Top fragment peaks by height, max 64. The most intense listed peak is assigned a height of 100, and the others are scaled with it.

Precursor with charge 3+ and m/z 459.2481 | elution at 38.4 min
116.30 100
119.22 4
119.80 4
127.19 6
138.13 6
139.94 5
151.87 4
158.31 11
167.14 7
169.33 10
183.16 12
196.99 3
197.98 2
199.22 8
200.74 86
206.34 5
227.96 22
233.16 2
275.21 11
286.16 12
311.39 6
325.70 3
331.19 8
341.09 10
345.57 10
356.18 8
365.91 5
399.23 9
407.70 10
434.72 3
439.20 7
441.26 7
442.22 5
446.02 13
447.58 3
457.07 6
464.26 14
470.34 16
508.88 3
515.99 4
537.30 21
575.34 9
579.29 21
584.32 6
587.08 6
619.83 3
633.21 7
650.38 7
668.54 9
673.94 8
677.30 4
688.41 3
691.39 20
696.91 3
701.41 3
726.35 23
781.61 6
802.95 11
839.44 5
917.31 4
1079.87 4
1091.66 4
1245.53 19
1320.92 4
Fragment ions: y2 +KK (275.21) | y4 +FD (537.30) | y5 +I (650.38) | y5^2+ (325.70) | y6^2+ +F (399.23) | y10^2+ (584.32) | y11^2+ +A (619.83) | b6 (579.29) | b7 +F (726.35) | b8 +I (839.44)
Potential peptides:
#1 HAALGEFIFDKK, 99%
Elemental formula: C65H98N16O17
Monoisotopic mass: 1374.7296 Da
Mass error: -5.2 ppm
Intensity explained: 16%
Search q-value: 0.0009
Measured neutral mass: 1374.722 Da
Residues whose order the peaks leave open: A3-E6, F9-D10

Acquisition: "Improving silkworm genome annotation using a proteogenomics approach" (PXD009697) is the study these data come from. organism=Bombyx mori. Proteins were cut into peptides with trypsin. The peptides were measured on LTQ Orbitrap.